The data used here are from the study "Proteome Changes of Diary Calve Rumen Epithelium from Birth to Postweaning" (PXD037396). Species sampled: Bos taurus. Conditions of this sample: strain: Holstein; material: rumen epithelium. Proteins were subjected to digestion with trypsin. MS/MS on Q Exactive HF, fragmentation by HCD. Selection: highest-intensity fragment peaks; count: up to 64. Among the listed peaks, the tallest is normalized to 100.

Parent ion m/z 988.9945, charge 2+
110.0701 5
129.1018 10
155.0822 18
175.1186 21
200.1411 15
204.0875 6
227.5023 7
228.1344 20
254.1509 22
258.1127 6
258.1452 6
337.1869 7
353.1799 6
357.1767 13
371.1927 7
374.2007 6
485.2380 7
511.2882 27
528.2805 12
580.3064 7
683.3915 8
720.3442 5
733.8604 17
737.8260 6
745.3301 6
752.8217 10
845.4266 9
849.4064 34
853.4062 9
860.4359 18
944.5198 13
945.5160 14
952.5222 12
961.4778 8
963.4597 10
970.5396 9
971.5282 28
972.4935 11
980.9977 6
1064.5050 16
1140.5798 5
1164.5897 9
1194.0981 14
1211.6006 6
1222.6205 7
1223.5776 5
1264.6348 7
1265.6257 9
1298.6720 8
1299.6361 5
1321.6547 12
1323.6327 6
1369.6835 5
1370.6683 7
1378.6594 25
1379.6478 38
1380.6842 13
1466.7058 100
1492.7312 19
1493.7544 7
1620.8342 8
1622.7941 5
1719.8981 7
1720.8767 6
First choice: KEPGVPASASTVSYGELER [0.90]
Modifications: none | Formula: C85H137N23O31 | Calculated mass: 1975.9851 Da | Matched intensity: 31% | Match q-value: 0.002 | From protein: Myosin heavy chain 14 (MYH14, A0AAA9S4Q7) | Protein positions: 313-331 | Organism: Bos taurus
Peak annotations:
110.0701 5 n/a
129.1018 10 n/a
155.0822 18 n/a
175.1186 21 y1
200.1411 15 n/a
204.0875 6 n/a
227.5023 7 n/a
228.1344 20 n/a
254.1509 22 int(PGV)
258.1127 6 n/a
258.1452 6 b2
337.1869 7 b3-H2O
353.1799 6 n/a
357.1767 13 n/a
371.1927 7 n/a
374.2007 6 n/a
485.2380 7 n/a
511.2882 27 b5
528.2805 12 y4-H2O
580.3064 7 n/a
683.3915 8 n/a
720.3442 5 n/a
733.8604 17 y14²⁺
737.8260 6 n/a
745.3301 6 n/a
752.8217 10 n/a
845.4266 9 n/a
849.4064 34 n/a
853.4062 9 y7
860.4359 18 y17²⁺
944.5198 13 n/a
945.5160 14 n/a
952.5222 12 n/a
961.4778 8 n/a
963.4597 10 n/a
970.5396 9 n/a
971.5282 28 n/a
972.4935 11 n/a
980.9977 6 n/a
1064.5050 16 n/a
1140.5798 5 n/a
1164.5897 9 n/a
1194.0981 14 n/a
1211.6006 6 y11
1222.6205 7 n/a
1223.5776 5 n/a
1264.6348 7 n/a
1265.6257 9 n/a
1298.6720 8 n/a
1299.6361 5 n/a
1321.6547 12 n/a
1323.6327 6 n/a
1369.6835 5 y13
1370.6683 7 n/a
1378.6594 25 n/a
1379.6478 38 n/a
1380.6842 13 n/a
1466.7058 100 y14
1492.7312 19 n/a
1493.7544 7 n/a
1620.8342 8 n/a
1622.7941 5 y16
1719.8981 7 n/a
1720.8767 6 n/a